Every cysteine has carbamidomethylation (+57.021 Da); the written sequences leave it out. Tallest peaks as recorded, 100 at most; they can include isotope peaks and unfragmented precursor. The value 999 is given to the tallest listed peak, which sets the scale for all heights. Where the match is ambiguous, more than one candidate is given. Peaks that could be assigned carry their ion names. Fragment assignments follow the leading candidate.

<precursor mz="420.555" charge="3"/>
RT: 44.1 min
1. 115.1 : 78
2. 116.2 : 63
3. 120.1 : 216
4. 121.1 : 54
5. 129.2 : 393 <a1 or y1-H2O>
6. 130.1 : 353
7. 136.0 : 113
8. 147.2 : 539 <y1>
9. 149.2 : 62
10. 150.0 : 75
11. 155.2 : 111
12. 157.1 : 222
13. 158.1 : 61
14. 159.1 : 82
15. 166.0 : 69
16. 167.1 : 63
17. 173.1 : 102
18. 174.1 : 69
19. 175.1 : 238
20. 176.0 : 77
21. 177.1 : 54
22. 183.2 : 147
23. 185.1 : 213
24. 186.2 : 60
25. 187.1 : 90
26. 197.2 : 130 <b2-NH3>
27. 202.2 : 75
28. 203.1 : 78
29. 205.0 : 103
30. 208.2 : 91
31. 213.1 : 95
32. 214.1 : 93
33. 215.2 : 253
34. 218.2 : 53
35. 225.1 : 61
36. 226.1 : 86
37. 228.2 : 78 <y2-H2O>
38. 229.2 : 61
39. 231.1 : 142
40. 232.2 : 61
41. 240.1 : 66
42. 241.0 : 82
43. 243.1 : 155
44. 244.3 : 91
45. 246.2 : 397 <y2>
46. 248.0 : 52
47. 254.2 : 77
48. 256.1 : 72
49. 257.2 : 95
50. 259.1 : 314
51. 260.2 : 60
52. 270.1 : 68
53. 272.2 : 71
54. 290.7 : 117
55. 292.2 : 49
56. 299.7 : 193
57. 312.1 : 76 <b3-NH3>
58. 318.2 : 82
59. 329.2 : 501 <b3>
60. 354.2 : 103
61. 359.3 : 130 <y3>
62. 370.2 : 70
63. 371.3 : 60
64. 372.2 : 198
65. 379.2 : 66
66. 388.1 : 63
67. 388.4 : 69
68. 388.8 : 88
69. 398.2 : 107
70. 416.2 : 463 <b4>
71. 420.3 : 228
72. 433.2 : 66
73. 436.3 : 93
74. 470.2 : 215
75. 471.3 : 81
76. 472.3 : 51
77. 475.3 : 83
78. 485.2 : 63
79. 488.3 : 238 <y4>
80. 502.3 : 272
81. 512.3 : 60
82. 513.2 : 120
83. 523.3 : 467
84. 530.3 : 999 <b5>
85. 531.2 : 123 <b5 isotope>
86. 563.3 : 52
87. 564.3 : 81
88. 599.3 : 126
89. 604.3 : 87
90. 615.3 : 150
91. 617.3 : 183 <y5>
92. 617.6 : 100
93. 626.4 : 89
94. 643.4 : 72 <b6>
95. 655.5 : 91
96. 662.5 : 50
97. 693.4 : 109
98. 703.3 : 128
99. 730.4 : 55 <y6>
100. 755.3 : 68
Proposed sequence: RGDSNIEEIVK
Certainty: confident
Also possible: nothing close
Backbone bonds with an ion: 8 of 10
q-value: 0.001
From protein: Photosystem II 11 kDa protein (AB1Y20_019571, A0AB34JS57)
Species: Prymnesium parvum
Precursor neutral mass: 1258.643 Da
Order not fixed by the main ion series: R1-D3

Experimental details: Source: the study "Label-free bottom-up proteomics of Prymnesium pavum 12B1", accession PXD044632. Sampled organism(s): Prymnesium parvum. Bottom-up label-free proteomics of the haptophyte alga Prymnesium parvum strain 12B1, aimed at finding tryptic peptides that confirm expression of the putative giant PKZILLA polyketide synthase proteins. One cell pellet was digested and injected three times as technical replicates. Conditions of this sample: strain: 12B1; material: lyophilized cell pellet; extract: tryptic peptides (urea/SDS lysate). Enzyme used for proteolysis: trypsin. Spectra were recorded on Orbitrap Fusion using HCD fragmentation. Fragment m/z values are accurate only to about 0.5.